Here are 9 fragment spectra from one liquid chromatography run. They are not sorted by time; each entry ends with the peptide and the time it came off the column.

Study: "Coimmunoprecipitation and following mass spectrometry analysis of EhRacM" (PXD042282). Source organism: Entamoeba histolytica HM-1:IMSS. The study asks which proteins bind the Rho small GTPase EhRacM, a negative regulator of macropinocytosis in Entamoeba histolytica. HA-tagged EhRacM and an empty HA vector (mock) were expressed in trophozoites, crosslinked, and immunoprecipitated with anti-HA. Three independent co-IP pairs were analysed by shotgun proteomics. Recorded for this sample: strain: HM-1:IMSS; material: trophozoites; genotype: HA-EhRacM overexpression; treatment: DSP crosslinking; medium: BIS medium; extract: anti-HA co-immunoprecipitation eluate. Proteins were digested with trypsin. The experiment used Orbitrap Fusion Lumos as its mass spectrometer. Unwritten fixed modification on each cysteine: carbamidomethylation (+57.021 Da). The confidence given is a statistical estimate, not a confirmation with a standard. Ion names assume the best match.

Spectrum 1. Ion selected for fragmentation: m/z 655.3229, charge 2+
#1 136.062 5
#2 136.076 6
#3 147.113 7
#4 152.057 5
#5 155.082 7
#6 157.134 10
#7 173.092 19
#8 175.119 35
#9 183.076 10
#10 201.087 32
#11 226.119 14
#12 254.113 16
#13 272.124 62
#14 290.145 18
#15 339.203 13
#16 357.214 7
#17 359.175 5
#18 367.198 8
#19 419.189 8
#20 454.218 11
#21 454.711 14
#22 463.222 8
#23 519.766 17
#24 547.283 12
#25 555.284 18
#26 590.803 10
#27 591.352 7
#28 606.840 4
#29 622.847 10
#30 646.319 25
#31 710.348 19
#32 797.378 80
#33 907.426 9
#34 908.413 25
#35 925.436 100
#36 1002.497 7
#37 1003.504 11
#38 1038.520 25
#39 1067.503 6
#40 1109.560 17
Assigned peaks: 136.076 [imm. Y]; 173.092 [a2]; 175.119 [y1]; 183.076 [b2-H2O]; 201.087 [b2]; 254.113 [b3-H2O]; 272.124 [b3]; 290.145 [y2]; 367.198 [b4-H2O]; 419.189 [y3]; 454.218 [y7-H2O++]; 454.711 [y7-NH3++]; 463.222 [y7++]; 519.766 [y8++]; 547.283 [y4]; 555.284 [y9++]; 590.803 [y10++]; 646.319 [precursor-H2O++]; 710.348 [y5]; 797.378 [y6]; 907.426 [y7-H2O]; 908.413 [y7-NH3]; 925.436 [y7]; 1002.497 [b9-H2O]; 1038.520 [y8]; 1109.560 [y9]
Match: EAAIQSYKEDR (99%)
RT (min): 28.5

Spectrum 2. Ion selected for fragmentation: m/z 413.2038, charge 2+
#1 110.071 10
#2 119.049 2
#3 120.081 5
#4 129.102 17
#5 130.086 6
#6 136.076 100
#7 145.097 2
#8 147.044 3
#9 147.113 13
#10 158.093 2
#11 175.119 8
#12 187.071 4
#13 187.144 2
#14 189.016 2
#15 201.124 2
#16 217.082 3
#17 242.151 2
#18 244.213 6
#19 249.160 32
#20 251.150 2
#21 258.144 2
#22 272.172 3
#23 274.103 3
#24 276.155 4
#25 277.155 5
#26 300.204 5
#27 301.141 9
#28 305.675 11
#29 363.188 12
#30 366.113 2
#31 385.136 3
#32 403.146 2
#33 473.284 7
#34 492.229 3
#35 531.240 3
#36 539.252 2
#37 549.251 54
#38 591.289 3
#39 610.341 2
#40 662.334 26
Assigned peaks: 129.102 [y1-H2O]; 130.086 [y1-NH3]; 136.076 [imm. Y]; 147.113 [y1]; 187.071 [GE internal]; 217.082 [ES internal]; 249.160 [a2]; 258.144 [y2-H2O]; 274.103 [GES internal]; 276.155 [y2]; 277.155 [b2]; 363.188 [y3]; 403.146 [GESE internal]; 492.229 [y4]; 531.240 [y5-H2O]; 549.251 [y5]; 662.334 [y6]
Match: YLGESEK (99%)
RT (min): 25.4

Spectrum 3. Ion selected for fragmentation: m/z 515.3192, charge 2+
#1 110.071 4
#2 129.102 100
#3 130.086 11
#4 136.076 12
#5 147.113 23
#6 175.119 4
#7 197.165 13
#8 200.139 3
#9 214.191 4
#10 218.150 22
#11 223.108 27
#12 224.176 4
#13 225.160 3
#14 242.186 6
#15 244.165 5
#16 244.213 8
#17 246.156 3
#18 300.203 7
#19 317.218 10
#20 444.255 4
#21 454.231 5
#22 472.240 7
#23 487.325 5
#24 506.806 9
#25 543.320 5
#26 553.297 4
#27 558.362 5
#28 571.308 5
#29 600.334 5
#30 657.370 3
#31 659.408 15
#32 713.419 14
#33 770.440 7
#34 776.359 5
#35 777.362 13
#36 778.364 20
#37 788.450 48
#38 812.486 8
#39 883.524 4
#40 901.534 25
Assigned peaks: 129.102 [y1-H2O]; 130.086 [y1-NH3]; 147.113 [y1]; 200.139 [y2-H2O]; 214.191 [a2]; 218.150 [y2]; 224.176 [b2-H2O]; 225.160 [b2-NH3]; 242.186 [b2]; 244.165 [y5++]; 317.218 [y3]; 487.325 [y5]; 506.806 [precursor-NH3++]; 558.362 [y6]; 600.334 [b6]; 659.408 [y7]; 713.419 [b7]; 770.440 [y8-H2O]; 788.450 [y8]; 812.486 [b8]; 883.524 [b9]; 901.534 [y9]
Match: KIETAGLVAK (99%)
RT (min): 33.2

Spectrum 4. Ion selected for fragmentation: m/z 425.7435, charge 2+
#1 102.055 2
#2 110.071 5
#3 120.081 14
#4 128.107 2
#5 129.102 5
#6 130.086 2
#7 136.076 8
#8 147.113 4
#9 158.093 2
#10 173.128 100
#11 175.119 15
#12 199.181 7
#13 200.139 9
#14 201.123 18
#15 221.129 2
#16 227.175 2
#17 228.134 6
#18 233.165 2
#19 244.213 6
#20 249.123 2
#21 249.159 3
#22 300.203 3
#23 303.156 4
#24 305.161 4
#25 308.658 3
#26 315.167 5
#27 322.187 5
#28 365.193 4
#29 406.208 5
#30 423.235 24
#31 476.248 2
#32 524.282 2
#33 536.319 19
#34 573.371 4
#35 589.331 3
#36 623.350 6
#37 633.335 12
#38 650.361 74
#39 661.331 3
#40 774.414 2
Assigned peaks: 120.081 [imm. F]; 158.093 [y1-NH3]; 173.128 [a2]; 175.119 [y1]; 200.139 [LN-CO internal]; 201.123 [b2]; 221.129 [TF-CO internal]; 228.134 [LN internal]; 249.123 [TF internal]; 305.161 [y2-NH3]; 315.167 [b3]; 322.187 [y2]; 406.208 [y3-NH3]; 423.235 [y3]; 476.248 [NITF internal]; 536.319 [y4]; 633.335 [y5-NH3]; 650.361 [y5]
Match: SLNITFR (99%)
RT (min): 56.4

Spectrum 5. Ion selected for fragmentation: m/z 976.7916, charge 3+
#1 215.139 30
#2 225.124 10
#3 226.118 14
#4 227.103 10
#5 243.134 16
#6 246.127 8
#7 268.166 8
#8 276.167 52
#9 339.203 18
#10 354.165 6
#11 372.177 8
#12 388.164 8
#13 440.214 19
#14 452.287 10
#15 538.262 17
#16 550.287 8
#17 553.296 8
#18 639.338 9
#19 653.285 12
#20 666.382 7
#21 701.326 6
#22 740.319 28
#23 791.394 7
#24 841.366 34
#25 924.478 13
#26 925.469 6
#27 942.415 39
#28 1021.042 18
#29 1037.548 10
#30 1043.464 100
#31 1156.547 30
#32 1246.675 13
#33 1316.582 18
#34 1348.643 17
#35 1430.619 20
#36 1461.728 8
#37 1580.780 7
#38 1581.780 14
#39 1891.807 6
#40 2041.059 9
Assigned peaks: 215.139 [a2]; 225.124 [b2-H2O]; 227.103 [EP internal]; 243.134 [b2]; 268.166 [PVA internal]; 276.167 [y2]; 354.165 [b3-H2O]; 372.177 [b3]; 388.164 [CLN internal]; 440.214 [PVAGD internal]; 538.262 [y4]; 550.287 [b5-H2O]; 553.296 [PVAGDI internal]; 639.338 [b6]; 653.285 [y5]; 740.319 [y6]; 841.366 [y7]; 942.415 [y8]; 1037.548 [b10]; 1043.464 [y9]; 1156.547 [y10]; 1316.582 [y11]; 1430.619 [y12]; 1891.807 [y16]
Match: EIEPVAGDILSTCLNCITTTSDFDTR (99%)
RT (min): 84.9

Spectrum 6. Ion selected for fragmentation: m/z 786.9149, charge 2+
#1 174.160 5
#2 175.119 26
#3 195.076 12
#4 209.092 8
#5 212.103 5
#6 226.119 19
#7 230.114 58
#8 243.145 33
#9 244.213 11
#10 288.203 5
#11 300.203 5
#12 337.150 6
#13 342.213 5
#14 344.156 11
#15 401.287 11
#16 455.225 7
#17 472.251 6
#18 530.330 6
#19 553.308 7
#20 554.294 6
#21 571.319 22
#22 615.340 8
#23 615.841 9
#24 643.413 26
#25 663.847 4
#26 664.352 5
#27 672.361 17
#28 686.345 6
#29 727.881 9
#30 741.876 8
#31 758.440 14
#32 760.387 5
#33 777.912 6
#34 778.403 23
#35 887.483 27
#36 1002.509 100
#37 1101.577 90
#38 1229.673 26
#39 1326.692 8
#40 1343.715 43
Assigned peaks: 175.119 [y1]; 212.103 [b2-H2O]; 230.114 [b2]; 243.145 [NK internal]; 288.203 [y2]; 342.213 [NKV internal]; 344.156 [b3]; 401.287 [y3]; 455.225 [b4-NH3]; 472.251 [b4]; 530.330 [y4]; 553.308 [b5-H2O]; 554.294 [b5-NH3]; 571.319 [b5]; 615.340 [y10++]; 615.841 [y10++ isotope]; 643.413 [y5]; 663.847 [y11-NH3++]; 664.352 [y11-NH3++ isotope]; 672.361 [y11++]; 686.345 [b6]; 727.881 [y12-NH3++]; 758.440 [y6]; 777.912 [precursor-H2O++]; 778.403 [precursor-NH3++]; 887.483 [y7]; 1002.509 [y8]; 1101.577 [y9]; 1229.673 [y10]; 1326.692 [y11-NH3]; 1343.715 [y11]
Match: TQNKVDEDLELLR (99%)
RT (min): 58.0

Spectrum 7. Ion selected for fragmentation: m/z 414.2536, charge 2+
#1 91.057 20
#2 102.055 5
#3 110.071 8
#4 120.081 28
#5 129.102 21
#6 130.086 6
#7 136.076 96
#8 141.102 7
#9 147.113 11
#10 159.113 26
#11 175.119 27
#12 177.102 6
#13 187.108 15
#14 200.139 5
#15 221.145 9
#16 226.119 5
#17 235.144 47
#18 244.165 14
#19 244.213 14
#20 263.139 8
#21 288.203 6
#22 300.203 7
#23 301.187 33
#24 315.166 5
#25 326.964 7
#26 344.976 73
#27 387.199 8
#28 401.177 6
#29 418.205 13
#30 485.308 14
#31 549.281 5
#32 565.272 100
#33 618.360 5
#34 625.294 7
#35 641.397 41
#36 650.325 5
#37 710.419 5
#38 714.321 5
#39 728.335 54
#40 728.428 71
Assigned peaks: 129.102 [y1-H2O]; 130.086 [y1-NH3]; 147.113 [y1]; 159.113 [a2]; 187.108 [b2]; 226.119 [b3-H2O]; 244.165 [y2]; 301.187 [y3]; 315.166 [SGVA internal]; 485.308 [y5]; 641.397 [y7]; 710.419 [y8-H2O]; 728.428 [y8]
Match: VSGVALGPK (99%)
RT (min): 36.0

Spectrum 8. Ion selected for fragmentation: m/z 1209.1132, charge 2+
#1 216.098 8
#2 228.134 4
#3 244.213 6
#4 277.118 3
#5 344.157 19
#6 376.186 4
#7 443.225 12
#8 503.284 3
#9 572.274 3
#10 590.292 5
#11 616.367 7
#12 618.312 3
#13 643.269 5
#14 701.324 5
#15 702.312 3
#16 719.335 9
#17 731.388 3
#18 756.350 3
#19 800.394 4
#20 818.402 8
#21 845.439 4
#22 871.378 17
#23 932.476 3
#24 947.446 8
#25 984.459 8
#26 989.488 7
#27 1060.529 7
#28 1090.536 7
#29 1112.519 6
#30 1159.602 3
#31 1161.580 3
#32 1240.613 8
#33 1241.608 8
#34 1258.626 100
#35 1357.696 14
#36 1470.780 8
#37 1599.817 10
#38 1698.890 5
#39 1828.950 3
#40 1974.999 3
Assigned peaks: 216.098 [b2]; 228.134 [QV internal]; 277.118 [FE internal]; 344.157 [b3]; 376.186 [VFE internal]; 443.225 [b4]; 503.284 [y4]; 590.292 [b5]; 616.367 [y5]; 701.324 [b6-H2O]; 702.312 [b6-NH3]; 719.335 [b6]; 731.388 [y6]; 800.394 [b7-H2O]; 818.402 [b7]; 845.439 [y7]; 932.476 [y8]; 947.446 [b8]; 989.488 [y9]; 1060.529 [b9]; 1090.536 [y10]; 1159.602 [b10]; 1161.580 [y11]; 1240.613 [y12-H2O]; 1241.608 [y12-NH3]; 1258.626 [y12]; 1357.696 [y13]; 1470.780 [y14]; 1599.817 [y15]; 1698.890 [y16]; 1974.999 [y18]
Match: SQQVFEVELVPATGSNDLDIQK (99%)
RT (min): 73.3

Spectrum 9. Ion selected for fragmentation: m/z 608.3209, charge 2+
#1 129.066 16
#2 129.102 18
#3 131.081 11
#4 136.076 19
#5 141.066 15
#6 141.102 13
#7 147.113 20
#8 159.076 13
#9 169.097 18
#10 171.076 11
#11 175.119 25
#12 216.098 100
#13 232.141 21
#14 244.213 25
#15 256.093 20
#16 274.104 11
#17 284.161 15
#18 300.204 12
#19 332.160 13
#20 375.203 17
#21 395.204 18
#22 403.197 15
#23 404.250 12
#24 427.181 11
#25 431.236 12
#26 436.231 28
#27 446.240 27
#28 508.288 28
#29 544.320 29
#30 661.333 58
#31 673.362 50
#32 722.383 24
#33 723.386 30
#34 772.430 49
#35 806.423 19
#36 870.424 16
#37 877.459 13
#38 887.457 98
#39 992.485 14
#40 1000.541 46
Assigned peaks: 175.119 [y1]; 216.098 [b2]; 427.181 [b4-NH3]; 431.236 [y3]; 544.320 [y4]; 673.362 [y5]; 772.430 [y6]; 870.424 [y7-NH3]; 887.457 [y7]; 1000.541 [y8]
Match: TNIDVELQQR (99%)
Probable second peptide in the scan: GTDAM[Oxidation]DVLYGR (2+), giving 159.076 [b2]; 232.141 [y2]; 274.104 [b3]; 395.204 [y3]; 508.288 [y4]; 722.383 [y6]
RT (min): 46.6